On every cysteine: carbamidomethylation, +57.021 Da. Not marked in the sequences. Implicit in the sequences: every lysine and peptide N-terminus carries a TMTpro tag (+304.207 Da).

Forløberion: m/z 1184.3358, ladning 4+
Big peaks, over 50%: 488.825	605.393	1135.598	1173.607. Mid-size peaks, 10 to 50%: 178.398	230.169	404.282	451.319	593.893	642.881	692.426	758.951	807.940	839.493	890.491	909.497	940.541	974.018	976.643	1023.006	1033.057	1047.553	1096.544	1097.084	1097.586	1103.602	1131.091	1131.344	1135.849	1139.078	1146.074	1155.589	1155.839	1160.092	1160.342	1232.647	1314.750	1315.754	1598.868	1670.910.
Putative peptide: VKAS[Phospho]PITNDGEDEFVPS[Phospho]DGLDKDEYTFSPGK, 0.99
Molecular formula: C179[13C]28H323N39[15N]8O73P2
Theoretical neutral mass: 4733.3185 Da
Error: -0.9 ppm
Explained intensity: 68%
Bonds covered: 15 of 30
From protein: DNA topoisomerase 2-beta (TOP2B, Q02880)
Taxon: Homo sapiens
Annotation: 404.282: b1 | 451.319: y1 | 488.825: b4-H3PO4^2 | 593.893: b6-H3PO4^2 | 605.393: y3 | 642.881: b6^2 | 692.426: y4 | 758.951: b9-H3PO4^2 | 807.940: b9^2 | 839.493: y5 | 890.491: y10^2 | 909.497: b12-H3PO4^2 | 940.541: y6 | 974.018: b13-H3PO4^2 | 976.643: b4-H3PO4 | 1023.006: b13^2 | 1033.057: y13^2 | 1047.553: b14-H3PO4^2 | 1096.544: b14^2 | 1097.084: b15-H3PO4^2 | 1097.586: b15-H3PO4^2 isotope | 1103.602: y7 | 1146.074: b15^2 | 1173.607: y16-H3PO4^2 | 1232.647: y8

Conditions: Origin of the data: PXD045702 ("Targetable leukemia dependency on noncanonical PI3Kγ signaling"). Source organism: Homo sapiens. Conditions of this sample: extract: phosphopeptide enrichment (Fe-NTA). Digestion: trypsin. Instrument: Orbitrap Fusion Lumos; fragmentation: HCD.